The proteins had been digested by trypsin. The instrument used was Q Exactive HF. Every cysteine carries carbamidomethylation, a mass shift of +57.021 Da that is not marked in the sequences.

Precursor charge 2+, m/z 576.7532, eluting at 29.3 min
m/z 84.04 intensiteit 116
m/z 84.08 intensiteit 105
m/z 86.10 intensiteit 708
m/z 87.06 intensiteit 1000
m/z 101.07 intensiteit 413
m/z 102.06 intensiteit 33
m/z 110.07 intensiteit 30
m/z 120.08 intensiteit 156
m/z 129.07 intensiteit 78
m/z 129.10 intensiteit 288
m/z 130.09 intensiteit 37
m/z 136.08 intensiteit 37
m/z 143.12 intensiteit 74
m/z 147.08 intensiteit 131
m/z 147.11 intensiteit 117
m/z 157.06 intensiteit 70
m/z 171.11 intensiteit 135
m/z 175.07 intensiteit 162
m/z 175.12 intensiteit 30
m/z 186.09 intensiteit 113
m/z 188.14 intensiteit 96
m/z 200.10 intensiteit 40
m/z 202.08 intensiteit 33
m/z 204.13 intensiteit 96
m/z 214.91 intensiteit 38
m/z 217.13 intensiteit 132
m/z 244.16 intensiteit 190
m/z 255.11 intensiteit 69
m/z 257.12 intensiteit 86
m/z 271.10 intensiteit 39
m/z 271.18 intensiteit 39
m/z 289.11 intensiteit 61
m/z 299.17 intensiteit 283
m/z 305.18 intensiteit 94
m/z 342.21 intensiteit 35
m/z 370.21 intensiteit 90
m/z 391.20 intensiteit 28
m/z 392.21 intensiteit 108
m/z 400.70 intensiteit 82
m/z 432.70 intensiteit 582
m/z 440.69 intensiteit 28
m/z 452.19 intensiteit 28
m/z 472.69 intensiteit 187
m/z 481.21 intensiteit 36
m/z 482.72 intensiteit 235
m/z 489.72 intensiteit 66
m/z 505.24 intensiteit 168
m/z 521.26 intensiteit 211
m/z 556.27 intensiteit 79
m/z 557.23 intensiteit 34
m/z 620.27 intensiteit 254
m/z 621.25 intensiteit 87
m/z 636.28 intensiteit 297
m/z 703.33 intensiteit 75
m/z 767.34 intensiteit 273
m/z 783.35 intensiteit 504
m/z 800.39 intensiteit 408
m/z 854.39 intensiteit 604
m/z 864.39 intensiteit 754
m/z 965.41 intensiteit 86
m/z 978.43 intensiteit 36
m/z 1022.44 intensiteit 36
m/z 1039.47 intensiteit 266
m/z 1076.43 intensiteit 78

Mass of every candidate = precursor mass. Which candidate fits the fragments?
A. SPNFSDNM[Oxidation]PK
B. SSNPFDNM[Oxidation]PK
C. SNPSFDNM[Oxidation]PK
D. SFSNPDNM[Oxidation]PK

Final answer: B, SSNPFDNM[Oxidation]PK.

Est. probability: 0.99
Peak assignments:
84.08  Imm-K-NH3
87.06  Imm-N
120.08  Imm-F
129.10  y1-H2O
130.09  y1-NH3
147.08  a2
147.11  y1
157.06  b2-H2O
175.07  b2
244.16  y2
271.10  b3-H2O
289.11  b3
391.20  y3
400.70  y7-CH4SO^2+
432.70  y7^2+
481.21  y8-NH3^2+
489.72  y8^2+
505.24  y4
556.27  y5-CH4SO
620.27  y5
767.34  y6
800.39  y7-CH4SO
864.39  y7
978.43  y8
Apparently also in the isolation window: LGQAFDESTGK (2+), giving b2 171.11, y2 204.13, b3 299.17, y3 305.18, b4 370.21, y4 392.21, y5 521.26, y6 636.28, y7 783.35, y8 854.39, y10 1039.47